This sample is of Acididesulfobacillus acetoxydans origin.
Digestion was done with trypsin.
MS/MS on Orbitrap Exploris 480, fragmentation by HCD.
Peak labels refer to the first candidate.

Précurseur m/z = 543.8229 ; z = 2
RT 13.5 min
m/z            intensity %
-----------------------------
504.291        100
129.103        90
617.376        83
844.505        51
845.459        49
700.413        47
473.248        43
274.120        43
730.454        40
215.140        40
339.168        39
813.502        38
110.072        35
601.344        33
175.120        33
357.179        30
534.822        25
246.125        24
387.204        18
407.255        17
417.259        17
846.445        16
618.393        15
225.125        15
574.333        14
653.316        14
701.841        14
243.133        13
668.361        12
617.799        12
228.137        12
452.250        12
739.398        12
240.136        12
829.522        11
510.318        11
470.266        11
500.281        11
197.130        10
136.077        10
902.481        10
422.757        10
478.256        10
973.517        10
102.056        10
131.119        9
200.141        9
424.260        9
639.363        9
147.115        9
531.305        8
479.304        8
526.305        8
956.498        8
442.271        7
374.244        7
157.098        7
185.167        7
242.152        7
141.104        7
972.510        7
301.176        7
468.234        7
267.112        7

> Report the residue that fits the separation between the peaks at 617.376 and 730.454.
Delta = 113.078; match: leucine or isoleucine (L/I) (residue mass 113.084).

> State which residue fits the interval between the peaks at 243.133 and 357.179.
The separation is 114.046, consistent with asparagine (N) at residue mass 114.043.

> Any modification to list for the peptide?
None.

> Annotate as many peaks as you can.
* 504.291 = y(5)
* 617.376 = y(6)
* 844.505 = y(8)
* 730.454 = y(7)
* 215.140 = a(2)
* 339.168 = b(3)-H2O
* 175.120 = y(1)
* 357.179 = b(3)
* 534.822 = parent-H2O 2+
* 417.259 = y(4)
* 225.125 = b(2)-H2O
* 243.133 = b(2)
* 228.137 = internal LN
* 452.250 = b(4)-H2O
* 470.266 = b(4)
* 422.757 = y(8) 2+
* 102.056 = a(1)
* 200.141 = internal LN-CO
* 479.304 = y(9) 2+
* 442.271 = a(4)

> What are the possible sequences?
ELNLISGGKR
Reliability: firm, 99%
Another precursor seems to contribute: SWLVKPNSR (2+, m/z 543.81): b(2) 274.120, b(3) 387.204, y(4) 473.248, y(5) 601.344, y(6) 700.413, y(7) 813.502